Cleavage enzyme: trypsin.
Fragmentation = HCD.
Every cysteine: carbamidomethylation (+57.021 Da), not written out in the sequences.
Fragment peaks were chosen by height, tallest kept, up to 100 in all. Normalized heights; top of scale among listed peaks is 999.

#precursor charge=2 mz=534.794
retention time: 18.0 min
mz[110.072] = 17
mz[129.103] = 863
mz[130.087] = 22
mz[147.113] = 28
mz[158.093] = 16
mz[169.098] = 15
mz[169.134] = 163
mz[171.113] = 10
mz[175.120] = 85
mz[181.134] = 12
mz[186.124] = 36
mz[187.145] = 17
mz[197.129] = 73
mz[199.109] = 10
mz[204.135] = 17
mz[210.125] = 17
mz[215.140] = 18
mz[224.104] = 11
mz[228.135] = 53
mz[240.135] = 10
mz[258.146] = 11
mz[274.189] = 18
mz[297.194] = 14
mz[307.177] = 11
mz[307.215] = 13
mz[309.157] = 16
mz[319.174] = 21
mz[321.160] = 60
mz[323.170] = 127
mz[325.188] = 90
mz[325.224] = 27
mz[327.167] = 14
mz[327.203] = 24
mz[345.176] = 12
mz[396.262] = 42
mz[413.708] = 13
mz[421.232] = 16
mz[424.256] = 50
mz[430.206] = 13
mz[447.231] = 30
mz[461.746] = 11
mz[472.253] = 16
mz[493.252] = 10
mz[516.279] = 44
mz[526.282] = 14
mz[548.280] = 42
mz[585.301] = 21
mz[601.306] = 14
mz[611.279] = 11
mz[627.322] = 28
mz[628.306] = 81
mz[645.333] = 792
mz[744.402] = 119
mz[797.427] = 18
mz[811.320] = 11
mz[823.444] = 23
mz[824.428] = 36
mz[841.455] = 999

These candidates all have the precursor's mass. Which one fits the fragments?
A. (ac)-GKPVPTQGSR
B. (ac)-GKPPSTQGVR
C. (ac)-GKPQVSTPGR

Best fit: A

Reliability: confident
Fragment assignments: {"158.09": "y1-NH3", "169.13": "internal PV-CO", "171.11": "internal PT-CO", "175.12": "y1", "197.13": "internal PV", "199.11": "internal PT", "210.13": "b2-H2O", "228.14": "b2", "297.19": "a3", "307.18": "b3-H2O", "309.16": "internal PTQ-H2O", "319.17": "y3", "323.17": "y6++", "325.19": "b3", "325.22": "internal KPV", "327.17": "internal PTQ", "396.26": "a4", "421.23": "y8++", "424.26": "b4", "430.21": "y4-NH3", "447.23": "y4", "526.28": "p-NH3++", "548.28": "y5", "627.32": "y6-H2O", "628.31": "y6-NH3", "645.33": "y6", "744.40": "y7", "823.44": "y8-H2O", "824.43": "y8-NH3", "841.46": "y8"}